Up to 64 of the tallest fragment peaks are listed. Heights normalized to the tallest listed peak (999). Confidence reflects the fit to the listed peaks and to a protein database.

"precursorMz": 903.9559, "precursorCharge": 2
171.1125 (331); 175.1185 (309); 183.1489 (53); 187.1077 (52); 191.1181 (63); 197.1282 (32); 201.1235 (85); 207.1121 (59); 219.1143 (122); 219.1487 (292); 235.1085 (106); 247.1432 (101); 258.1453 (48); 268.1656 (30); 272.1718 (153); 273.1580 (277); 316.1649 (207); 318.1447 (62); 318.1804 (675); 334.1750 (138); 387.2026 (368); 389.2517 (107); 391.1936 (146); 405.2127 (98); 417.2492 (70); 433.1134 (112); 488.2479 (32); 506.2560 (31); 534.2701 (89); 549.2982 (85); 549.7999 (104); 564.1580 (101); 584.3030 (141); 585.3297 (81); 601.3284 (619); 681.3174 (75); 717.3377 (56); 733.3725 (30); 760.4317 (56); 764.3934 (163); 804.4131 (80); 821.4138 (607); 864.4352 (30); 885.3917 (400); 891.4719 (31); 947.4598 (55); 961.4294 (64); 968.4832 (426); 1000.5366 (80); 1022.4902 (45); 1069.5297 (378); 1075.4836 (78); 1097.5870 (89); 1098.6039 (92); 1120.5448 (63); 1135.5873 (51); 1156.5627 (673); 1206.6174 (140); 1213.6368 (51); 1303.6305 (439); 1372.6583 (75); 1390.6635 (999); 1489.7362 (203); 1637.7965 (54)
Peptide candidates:
1. VAFVSFSTFGYPISER	very strong, 99%
PTMs: none
Formula: C86H123N19O24
Calculated mass: 1805.8988 Da
Error: -0.9 ppm
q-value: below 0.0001
Order not shown by the fragments: V1-A2, S5-F6, S14-E15
Labelled peaks:
171.1125 (331) "b2"; 175.1185 (309) "y1"; 183.1489 (53) "?"; 187.1077 (52) "internal VS"; 191.1181 (63) "internal AF-CO"; 197.1282 (32) "?"; 201.1235 (85) "internal IS"; 207.1121 (59) "internal SF-CO"; 219.1143 (122) "internal AF"; 219.1487 (292) "internal FV-CO"; 235.1085 (106) "internal SF"; 247.1432 (101) "internal FV"; 258.1453 (48) "?"; 268.1656 (30) "?"; 272.1718 (153) "?"; 273.1580 (277) "?"; 316.1649 (207) "internal FVS-H2O"; 318.1447 (62) "internal GYP"; 318.1804 (675) "b3"; 334.1750 (138) "internal FVS"; 387.2026 (368) "?"; 389.2517 (107) "a4"; 391.1936 (146) "y3"; 405.2127 (98) "internal AFVS"; 417.2492 (70) "b4"; 433.1134 (112) "?"; 488.2479 (32) "?"; 506.2560 (31) "?"; 534.2701 (89) "?"; 549.2982 (85) "?"; 549.7999 (104) "?"; 564.1580 (101) "?"; 584.3030 (141) "y5-NH3"; 585.3297 (81) "?"; 601.3284 (619) "y5"; 681.3174 (75) "?"; 717.3377 (56) "?"; 733.3725 (30) "?"; 760.4317 (56) "?"; 764.3934 (163) "y6"; 804.4131 (80) "?"; 821.4138 (607) "y7"; 864.4352 (30) "?"; 885.3917 (400) "?"; 891.4719 (31) "?"; 947.4598 (55) "?"; 961.4294 (64) "?"; 968.4832 (426) "y8"; 1000.5366 (80) "?"; 1022.4902 (45) "?"; 1069.5297 (378) "y9"; 1075.4836 (78) "?"; 1097.5870 (89) "?"; 1098.6039 (92) "?"; 1120.5448 (63) "?"; 1135.5873 (51) "?"; 1156.5627 (673) "y10"; 1206.6174 (140) "?"; 1213.6368 (51) "?"; 1303.6305 (439) "b12"; 1372.6583 (75) "y12-H2O"; 1390.6635 (999) "y12"; 1489.7362 (203) "y13"; 1637.7965 (54) "?"

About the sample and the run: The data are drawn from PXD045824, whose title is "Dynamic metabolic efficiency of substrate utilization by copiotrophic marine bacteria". Organisms in this study: Alteromonas macleodii and Ruegeria pomeroyi DSS-3. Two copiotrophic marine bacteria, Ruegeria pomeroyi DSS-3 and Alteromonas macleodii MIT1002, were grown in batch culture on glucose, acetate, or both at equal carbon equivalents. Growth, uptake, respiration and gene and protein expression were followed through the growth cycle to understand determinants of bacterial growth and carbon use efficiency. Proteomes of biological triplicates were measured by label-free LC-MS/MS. Cleaved with trypsin. Spectrometer: Orbitrap Fusion.